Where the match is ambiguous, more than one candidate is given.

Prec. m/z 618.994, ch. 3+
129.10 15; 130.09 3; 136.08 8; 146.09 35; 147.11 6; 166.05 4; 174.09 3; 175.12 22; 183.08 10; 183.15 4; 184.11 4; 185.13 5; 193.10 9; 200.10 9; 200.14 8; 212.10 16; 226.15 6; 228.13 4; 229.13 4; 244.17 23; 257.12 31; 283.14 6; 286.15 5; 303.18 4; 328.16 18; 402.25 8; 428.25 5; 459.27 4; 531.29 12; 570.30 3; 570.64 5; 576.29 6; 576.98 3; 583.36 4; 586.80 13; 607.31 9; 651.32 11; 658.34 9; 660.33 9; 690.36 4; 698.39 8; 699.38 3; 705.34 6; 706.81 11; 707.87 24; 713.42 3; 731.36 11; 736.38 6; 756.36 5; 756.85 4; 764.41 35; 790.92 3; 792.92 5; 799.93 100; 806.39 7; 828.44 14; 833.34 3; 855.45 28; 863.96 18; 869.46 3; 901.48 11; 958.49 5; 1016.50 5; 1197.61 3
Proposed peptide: [+57.0215]-AQALLERDGLAEEVQR
Chance of being right: 0.90
Modified residues: carbamidomethylation on the N-terminus; Chemical formula: C77H131N25O28; Bonds covered: 14 of 15; Protein match: Alpha-internexin (Ina, P46660); Measured neutral mass: 1853.960 Da; Residues the ladder does not order: G9-L10
Assignments: {"175.12": "y1", "185.13": "AL internal", "200.10": "QA internal", "200.14": "VQ-CO internal", "228.13": "VQ internal", "229.13": "a2", "257.12": "b2", "286.15": "y2-NH3", "303.18": "y2", "328.16": "b3", "402.25": "y3", "531.29": "y4", "586.80": "y10^2+", "651.32": "y11^2+", "660.33": "y5", "707.87": "y12^2+", "731.36": "y6", "764.41": "y13^2+", "790.92": "y14-H2O^2+", "799.93": "y14^2+", "855.45": "y15-NH3^2+", "863.96": "y15^2+", "901.48": "y8", "1016.50": "y9"}

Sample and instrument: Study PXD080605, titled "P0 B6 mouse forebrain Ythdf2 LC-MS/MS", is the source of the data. The material is from Mus musculus. Conditions of this sample: strain: C57BL/6; material: forebrain; time: postnatal day 0; genotype: wild type; treatment: Ythdf2 antibody pull-down; extract: co-immunoprecipitation, in-gel digest. The protease used was trypsin. The fragmentation method was HCD, and the measurements were made on Q Exactive Plus.